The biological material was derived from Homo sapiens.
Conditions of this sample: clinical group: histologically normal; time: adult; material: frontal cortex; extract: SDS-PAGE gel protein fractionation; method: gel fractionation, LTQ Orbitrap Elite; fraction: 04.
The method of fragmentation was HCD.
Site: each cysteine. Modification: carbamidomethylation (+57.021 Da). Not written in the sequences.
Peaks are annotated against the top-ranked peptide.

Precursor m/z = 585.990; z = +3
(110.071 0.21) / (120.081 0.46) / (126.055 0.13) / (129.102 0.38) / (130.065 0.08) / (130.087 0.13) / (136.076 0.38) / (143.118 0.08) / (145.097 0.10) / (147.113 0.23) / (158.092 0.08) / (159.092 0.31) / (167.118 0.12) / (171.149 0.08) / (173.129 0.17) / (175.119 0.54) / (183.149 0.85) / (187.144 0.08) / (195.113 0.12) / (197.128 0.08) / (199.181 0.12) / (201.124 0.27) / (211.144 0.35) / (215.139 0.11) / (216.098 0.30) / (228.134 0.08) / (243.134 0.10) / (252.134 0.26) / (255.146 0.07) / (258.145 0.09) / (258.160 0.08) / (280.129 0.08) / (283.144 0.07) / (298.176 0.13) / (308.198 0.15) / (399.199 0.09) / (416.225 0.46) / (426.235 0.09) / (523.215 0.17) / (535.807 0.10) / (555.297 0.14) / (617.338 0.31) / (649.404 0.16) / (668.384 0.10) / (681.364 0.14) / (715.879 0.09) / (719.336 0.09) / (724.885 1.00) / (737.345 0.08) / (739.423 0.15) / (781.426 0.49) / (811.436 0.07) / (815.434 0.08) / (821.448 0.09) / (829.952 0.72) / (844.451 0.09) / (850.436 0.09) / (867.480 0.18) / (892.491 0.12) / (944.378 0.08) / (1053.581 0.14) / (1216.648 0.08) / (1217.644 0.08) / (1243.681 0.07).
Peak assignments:
m/z 724.885: y_13^2+
m/z 183.149: int. PL-CO
m/z 829.952: y_15^2+
m/z 175.119: y_1
m/z 781.426: y_14^2+
m/z 416.225: y_4
m/z 136.076: immonium Y
m/z 211.144: int. PL
m/z 617.338: y_11^2+
m/z 216.098: int. SQ
m/z 201.124: int. LS
m/z 867.480: y_8-NH3
m/z 173.129: int. LS-CO
m/z 308.198: b_3
m/z 739.423: y_7-NH3
m/z 681.364: y_12^2+
m/z 555.297: y_5-NH3
m/z 1053.581: y_10-NH3
m/z 298.176: int. PLS
m/z 195.113: b_2
m/z 167.118: a_2
m/z 668.384: y_6-NH3
m/z 535.807: y_10^2+
m/z 426.235: int. PLSQ
m/z 399.199: y_4-NH3
m/z 715.879: y_13-H2O^2+
m/z 158.092: y_1-NH3
m/z 1217.644: y_11-NH3 iso1
m/z 228.134: int. VQ
m/z 1216.648: y_11-NH3
Best match: PPLSQYSVQALRPGSR
Confidence: confident
Mods: none; Theoretical neutral mass: 1754.9428 Da; Cleavages seen: 8 of 15; Protein: Tenascin-R (TNR, Q92752); Protein positions: 554-569; Species: Homo sapiens; Residues whose order the peaks leave open: S7-R12, P13-S15